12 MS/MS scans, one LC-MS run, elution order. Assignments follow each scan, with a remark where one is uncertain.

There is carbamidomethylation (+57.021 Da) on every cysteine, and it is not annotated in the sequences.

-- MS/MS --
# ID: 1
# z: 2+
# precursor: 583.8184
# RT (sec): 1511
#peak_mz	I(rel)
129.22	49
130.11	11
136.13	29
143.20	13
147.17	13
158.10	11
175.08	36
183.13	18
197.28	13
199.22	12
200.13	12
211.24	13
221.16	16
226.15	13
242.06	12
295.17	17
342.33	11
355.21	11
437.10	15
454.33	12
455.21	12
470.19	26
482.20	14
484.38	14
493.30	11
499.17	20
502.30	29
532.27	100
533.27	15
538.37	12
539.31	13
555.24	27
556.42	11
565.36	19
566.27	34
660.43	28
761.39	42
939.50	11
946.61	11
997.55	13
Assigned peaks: y1 +R (175.08); y4 +PIF (532.27); y5 +K (660.43); y6 +T (761.39); y8 +GQ (946.61); y9²⁺ +G (502.30); b2 +YG (221.16); y1-NH3 (158.10); y4 iso1 (533.27)
Ranking:
#1 YGGQTKPIFR, high
PTMs: none

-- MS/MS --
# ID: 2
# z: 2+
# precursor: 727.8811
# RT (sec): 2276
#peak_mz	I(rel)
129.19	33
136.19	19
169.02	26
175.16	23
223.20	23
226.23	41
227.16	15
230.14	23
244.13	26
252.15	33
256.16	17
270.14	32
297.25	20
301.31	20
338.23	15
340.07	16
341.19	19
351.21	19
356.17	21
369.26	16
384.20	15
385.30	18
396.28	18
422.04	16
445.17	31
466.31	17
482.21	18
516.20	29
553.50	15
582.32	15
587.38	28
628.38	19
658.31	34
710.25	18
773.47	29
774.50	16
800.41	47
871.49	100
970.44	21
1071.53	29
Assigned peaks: y2 +PK (244.13); y3 +G (301.31); y5 +GS (445.17); y6 +A (516.20); y7 +A (587.38); y8 +A (658.31); y10 +AA (800.41); y11 +A (871.49); y12 +V (970.44); y13 +T (1071.53); b5 (384.20); y2-H2O (226.23); a5 (356.17); b2 or y1-H2O (129.19)
Ranking:
#1 GASPATVAAAAAAGSGPK, high
PTMs: none

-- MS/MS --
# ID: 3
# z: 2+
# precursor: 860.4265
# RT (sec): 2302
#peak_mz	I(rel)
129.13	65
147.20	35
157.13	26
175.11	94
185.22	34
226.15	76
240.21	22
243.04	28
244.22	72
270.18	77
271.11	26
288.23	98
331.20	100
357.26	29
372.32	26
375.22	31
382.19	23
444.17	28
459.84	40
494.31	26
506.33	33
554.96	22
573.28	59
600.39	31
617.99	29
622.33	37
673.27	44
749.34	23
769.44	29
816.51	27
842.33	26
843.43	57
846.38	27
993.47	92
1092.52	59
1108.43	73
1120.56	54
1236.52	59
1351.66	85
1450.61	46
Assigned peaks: y1 +K (147.20); y2 +P (244.22); y3 +M (375.22); y5 +PQ (600.39); y9 (1108.43); y9²⁺ (554.96); y10 +K (1236.52); y11 +D (1351.66); y12 +V (1450.61); b2 +GV (157.13); b3 +I (270.18); b7 (749.34); b10 +FSH (1120.56); y2-H2O (226.15); y3-H2O (357.26); a2 (129.13)
Ranking:
#1 GVIVDKDFSHPQMPK with a sodium ion in place of a proton (+21.982 Da) (unlocalised), fairly high

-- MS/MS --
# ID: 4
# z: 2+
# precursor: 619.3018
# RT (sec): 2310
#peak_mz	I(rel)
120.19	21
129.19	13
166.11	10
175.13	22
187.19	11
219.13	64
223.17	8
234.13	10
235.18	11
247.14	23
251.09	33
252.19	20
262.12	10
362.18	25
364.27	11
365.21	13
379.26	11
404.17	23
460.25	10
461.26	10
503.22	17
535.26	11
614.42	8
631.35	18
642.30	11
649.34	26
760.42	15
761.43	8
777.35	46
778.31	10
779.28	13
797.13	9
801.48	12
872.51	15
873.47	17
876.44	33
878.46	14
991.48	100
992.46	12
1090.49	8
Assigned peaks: y1 +R (175.13); y2 +S (262.12); y4 +CI (535.26); y5 +N (649.34); y6 +Q (777.35); y7 +V (876.44); y8 +D (991.48); y9 +V (1090.49); b2 +FV (247.14); b3 +D (362.18); b4 +V (461.26); y5-H2O (631.35); a2 (219.13); y6 iso1 (778.31); y8 iso1 (992.46)
Ranking:
#1 FVDVQNCISR, high
PTMs: only the fixed ones

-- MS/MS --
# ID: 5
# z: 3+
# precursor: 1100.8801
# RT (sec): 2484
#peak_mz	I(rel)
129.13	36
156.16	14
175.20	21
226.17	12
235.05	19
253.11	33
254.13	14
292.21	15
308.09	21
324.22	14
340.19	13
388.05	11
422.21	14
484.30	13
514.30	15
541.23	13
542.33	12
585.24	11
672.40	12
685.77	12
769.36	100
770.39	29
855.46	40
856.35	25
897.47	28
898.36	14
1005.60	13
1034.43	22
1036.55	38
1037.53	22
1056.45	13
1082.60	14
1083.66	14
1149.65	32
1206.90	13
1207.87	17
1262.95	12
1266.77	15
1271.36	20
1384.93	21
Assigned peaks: y1 +R (175.20); y5 (514.30); y6 +A (585.24); y7 +S (672.40); y8 +P (769.36); y9 +K (897.47); y10 +H (1034.43); y23²⁺ (1149.65); y24²⁺ +D (1206.90); y25²⁺ +Q (1271.36); y27²⁺ +NI (1384.93); b5²⁺ (324.22); b23²⁺ (1266.77); y8 iso1 (770.39); y9 iso1 (898.36)
Ranking:
#1 KIYQNIQDGSLDLNAAESGVQHKPSAPQGGR plus a sodium ion in place of a proton (+21.982 Da), site not determined, low

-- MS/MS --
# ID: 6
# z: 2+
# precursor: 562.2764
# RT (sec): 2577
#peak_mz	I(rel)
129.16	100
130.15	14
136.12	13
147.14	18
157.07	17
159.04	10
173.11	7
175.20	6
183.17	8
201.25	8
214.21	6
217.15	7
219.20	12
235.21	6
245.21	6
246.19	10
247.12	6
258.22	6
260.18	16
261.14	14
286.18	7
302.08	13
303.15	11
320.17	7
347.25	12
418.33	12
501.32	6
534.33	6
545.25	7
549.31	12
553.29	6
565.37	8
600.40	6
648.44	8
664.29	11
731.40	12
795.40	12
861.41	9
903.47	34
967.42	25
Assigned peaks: y1 +K (147.14); y2 +V (246.19); y3 +T (347.25); y4 +A (418.33); y5 +M (549.31); y6 +V (648.44); y7 +M[Oxidation] (795.40); y9 +GD (967.42); b2 +GV (157.07); b3 +G (214.21); a2 (129.16); parent-H2O²⁺ (553.29)
Ranking:
#1 GVGDM[Oxidation]VMATVK, medium
#2 GVGDMVM[Oxidation]ATVK, very low
These differ only in where the modification sits.

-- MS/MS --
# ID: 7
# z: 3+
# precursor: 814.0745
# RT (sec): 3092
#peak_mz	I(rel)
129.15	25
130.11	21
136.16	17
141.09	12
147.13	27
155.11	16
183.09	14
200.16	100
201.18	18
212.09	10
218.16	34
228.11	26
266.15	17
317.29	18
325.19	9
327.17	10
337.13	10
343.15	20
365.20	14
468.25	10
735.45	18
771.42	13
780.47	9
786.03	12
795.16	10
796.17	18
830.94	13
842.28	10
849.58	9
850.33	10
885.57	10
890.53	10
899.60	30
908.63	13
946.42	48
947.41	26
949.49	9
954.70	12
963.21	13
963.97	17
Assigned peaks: y1 +K (147.13); y2 +A (218.16); y3 +V (317.29); y7 (780.47); y16²⁺ (908.63); b2 +NI (228.11); b3 +D (343.15); b9 (946.42); b15²⁺ (830.94); b16²⁺ +H (899.60); y1-H2O (129.15); b3-H2O (325.19); b16-H2O²⁺ (890.53); a2 or y2-H2O (200.16); imm. Y (136.16); b9 iso1 (947.41)
Ranking:
#1 NIDNPALADIYTEHAHQVVVAK plus a sodium ion in place of a proton (+21.982 Da), site not determined, fairly high

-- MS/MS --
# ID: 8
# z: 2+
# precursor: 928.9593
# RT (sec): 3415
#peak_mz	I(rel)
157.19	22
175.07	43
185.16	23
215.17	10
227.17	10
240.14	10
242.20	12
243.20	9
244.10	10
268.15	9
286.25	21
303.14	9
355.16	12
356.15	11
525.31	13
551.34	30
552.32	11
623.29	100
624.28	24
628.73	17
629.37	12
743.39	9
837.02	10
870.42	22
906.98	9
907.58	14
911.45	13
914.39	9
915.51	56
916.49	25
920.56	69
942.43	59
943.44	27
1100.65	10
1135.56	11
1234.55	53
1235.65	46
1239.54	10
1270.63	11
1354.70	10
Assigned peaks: y1 +R (175.07); y2 +Q (303.14); y8 (915.51); y11 +GFD (1234.55); y15²⁺ (837.02); b2 +IA (185.16); b3 +T (286.25); b6 +SLD[Cation:Na] (623.29); b9 +GFD (942.43); y12-NH3 (1354.70); b3-H2O (268.15); b4-H2O (355.16); a2 (157.19); a9 (914.39); a13 (1270.63); b6 iso1 (624.28); y8 iso1 (916.49); b9 iso1 (943.44); y11 iso1 (1235.65)
Ranking:
#1 IATSLDGFDVASVQQQR with a sodium ion in place of a proton (+21.982 Da); the site is not settled, low

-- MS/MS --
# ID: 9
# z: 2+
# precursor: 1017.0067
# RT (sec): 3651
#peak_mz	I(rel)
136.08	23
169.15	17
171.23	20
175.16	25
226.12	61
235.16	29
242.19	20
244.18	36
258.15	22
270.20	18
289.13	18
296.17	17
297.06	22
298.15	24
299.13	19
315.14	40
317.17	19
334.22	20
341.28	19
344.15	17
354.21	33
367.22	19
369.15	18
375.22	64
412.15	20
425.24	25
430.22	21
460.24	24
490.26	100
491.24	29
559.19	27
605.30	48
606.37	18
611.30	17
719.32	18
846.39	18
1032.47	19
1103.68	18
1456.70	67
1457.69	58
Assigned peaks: y1 +R (175.16); y3 +SL (375.22); y4 +D (490.26); y5 +N[Deamidated] (605.30); y7 +IQ (846.39); y8 +W (1032.47); y9 +A (1103.68); y12 +PQQ (1456.70); b3 +GSV (244.18); b4 +A (315.14); y2-H2O (270.20); b3-H2O (226.12); b4-H2O (297.06); b4-NH3 (298.15); b5-H2O (460.24); b6-H2O (559.19); imm. Y (136.08); y4 iso1 (491.24); y5 iso1 (606.37); y12 iso1 (1457.69)
Ranking:
#1 GSVAYVPQQAWIQN[Deamidated]DSLR, high
PTMs: deamidation on N14

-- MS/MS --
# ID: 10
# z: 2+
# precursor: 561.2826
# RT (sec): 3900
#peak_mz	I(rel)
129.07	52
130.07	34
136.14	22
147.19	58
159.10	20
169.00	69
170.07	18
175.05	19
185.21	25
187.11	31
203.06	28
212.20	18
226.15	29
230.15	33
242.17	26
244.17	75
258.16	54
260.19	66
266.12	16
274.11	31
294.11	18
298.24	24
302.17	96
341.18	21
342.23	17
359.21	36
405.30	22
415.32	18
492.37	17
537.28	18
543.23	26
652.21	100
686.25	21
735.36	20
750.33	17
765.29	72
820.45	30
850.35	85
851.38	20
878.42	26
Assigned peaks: no assignments
Ranking: no reliable match

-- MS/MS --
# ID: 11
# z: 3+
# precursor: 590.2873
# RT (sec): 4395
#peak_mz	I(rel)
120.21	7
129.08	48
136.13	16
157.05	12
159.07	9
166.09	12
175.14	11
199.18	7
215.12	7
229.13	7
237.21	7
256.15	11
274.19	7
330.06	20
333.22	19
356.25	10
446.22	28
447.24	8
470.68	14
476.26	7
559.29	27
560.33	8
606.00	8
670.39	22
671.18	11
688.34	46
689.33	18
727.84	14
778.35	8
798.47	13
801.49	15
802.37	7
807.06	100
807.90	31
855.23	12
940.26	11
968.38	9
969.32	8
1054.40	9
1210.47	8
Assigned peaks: y1 +R (175.14); y3 +AS (333.22); y4 +L (446.22); y5 +I (559.29); y6 +E (688.34); y7 +I (801.49); y12²⁺ (727.84); y13²⁺ +T (778.35); y14²⁺ +G (807.06); b2 +GV (157.05); b8 (855.23); b9 +L (968.38); b11 +IE (1210.47); b11²⁺ (606.00); a2 (129.08); y11²⁺ or y6-H2O (670.39); y4 iso1 (447.24); y5 iso1 (560.33); y6 iso1 (689.33); y7 iso1 (802.37)
Ranking:
#1 GVGTDENCLIEILASR + a sodium ion in place of a proton (+21.982 Da) (site open), fairly high

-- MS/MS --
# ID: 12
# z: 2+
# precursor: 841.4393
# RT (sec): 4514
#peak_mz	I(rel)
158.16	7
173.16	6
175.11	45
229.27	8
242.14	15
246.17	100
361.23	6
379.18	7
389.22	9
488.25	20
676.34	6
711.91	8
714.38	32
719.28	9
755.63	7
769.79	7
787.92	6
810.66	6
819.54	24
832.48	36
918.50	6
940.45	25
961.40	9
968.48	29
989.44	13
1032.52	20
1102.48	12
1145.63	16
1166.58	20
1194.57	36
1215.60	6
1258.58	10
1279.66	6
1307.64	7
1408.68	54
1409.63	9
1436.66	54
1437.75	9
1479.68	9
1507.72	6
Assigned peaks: y1 +R (175.11); y2 +A (246.17); y4 +LE (488.25); y6 +PE (714.38); y12²⁺ (711.91); y13²⁺ +S (755.63); b2 +AT (173.16); b9 (968.48); b11 +PE (1194.57); b12 +L (1307.64); b13 +E (1436.66); b14 +A (1507.72); y1-NH3 (158.16); y8-NH3 (961.40); y9-NH3 (1032.52); y10-NH3 (1145.63); y11-NH3 (1258.58); b3-H2O (242.14); b4-H2O (389.22); a4 (379.18); a7 (676.34); a9 (940.45); a11 (1166.58); a12 (1279.66); a13 (1408.68); a14 (1479.68); parent-H2O²⁺ (832.48); b13 iso1 (1437.75)
Ranking:
#1 ATSFLLALEPELEAR + a sodium ion in place of a proton (+21.982 Da) (site open), fairly high

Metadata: The sample is from Homo sapiens. Sample conditions: run type: fraction series; strain: HCCLM3; material: cultured cells; health: hepatocellular carcinoma; medium: DMEM with 10% fetal bovine serum; extract: whole-cell lysate tryptic peptides, high-pH reversed-phase fractionated; fraction: 4. Protease: trypsin. MS2 spectra: HCD, acquired on Q Exactive HF. Fragment m/z values are accurate only to about 0.5.